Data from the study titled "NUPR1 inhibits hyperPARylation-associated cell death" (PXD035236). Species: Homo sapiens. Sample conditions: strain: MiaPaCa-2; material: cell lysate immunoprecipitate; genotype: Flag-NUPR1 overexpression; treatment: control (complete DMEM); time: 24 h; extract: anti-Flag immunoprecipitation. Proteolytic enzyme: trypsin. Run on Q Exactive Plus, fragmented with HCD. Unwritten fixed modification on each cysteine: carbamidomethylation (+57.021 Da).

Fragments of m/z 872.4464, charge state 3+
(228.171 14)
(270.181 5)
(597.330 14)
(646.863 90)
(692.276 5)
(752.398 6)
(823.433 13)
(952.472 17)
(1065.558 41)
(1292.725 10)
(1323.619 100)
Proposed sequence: MFFFHVQDLASVINTLTELFSR - 60%
Measured neutral mass: 2614.317 Da
Ion assignments:
b11 1323.619
y11²⁺ 646.863
y10²⁺ 597.330
y11 1292.725
y6 752.398